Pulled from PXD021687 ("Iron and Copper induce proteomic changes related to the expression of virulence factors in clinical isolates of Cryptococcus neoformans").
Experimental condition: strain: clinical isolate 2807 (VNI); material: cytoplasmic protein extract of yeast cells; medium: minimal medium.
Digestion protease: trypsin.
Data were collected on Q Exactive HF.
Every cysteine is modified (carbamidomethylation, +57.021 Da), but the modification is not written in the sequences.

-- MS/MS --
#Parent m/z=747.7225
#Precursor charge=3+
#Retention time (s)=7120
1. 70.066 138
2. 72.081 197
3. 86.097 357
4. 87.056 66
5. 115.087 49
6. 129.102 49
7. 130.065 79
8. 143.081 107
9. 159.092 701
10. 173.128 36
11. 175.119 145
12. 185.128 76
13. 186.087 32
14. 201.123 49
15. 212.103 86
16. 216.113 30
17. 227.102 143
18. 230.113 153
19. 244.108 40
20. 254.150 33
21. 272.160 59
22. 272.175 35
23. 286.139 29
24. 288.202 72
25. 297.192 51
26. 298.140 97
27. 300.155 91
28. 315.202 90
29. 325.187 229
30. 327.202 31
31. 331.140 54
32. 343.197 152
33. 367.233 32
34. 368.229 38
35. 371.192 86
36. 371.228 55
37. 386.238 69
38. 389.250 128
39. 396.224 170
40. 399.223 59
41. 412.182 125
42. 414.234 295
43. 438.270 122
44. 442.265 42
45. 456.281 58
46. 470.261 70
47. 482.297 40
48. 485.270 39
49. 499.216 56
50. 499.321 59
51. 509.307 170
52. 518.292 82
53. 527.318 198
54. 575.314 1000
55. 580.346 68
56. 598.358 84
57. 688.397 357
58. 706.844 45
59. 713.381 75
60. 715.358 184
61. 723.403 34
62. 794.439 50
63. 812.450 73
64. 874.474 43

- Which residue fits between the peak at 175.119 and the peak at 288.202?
  Gap 113.083: leucine or isoleucine (L/I), residue mass 113.084.

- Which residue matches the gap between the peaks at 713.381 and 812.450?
  Difference 99.069, in line with valine (V) (residue mass 99.068).

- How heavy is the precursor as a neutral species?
  That works out to 2240.146 Da: (m/z − 1.00728) × 3.

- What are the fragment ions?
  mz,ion
175.119,y1
288.202,y2
389.250,y3
518.292,y4
575.314,y5
688.397,y6
874.474,y7
715.358,y13++
143.081,b2
230.113,b3
343.197,b4
414.234,b5
527.318,b6
598.358,b7
713.381,b8
812.450,b9
706.844,y13-NH3++
212.103,b3-H2O
325.187,b4-H2O
396.224,b5-H2O
509.307,b6-H2O
580.346,b7-H2O
794.439,b9-H2O
115.087,a2
315.202,a4
386.238,a5
499.321,a6
173.128,internal SL-CO
185.128,internal LA
186.087,internal AN
201.123,internal SL
216.113,internal GW-CO
227.102,internal PE
244.108,internal GW
254.150,internal ASL-H2O
272.160,internal ASL
286.139,internal ADV
298.140,internal PEA
300.155,internal LAD
331.140,internal SGW
371.192,internal ALAD
399.223,internal LADV
412.182,internal PEAN
499.216,internal PEANS
70.066,imm(P)
72.081,imm(V)
86.097,imm(L/I)
87.056,imm(N)
159.092,imm(W)

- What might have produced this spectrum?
    AASLALADVPEANSGWLGETIR, 99%

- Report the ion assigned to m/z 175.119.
  The peak at m/z 175.119 is the ion y1, which here means the last residue (R), charge 1+.

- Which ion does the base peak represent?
  At m/z 575.314 the ion is y5, which denotes the last 5 residues (GETIR), charge 1+.

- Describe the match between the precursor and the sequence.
  m/z calculated: 747.7218. Resulting error: +0.9 ppm.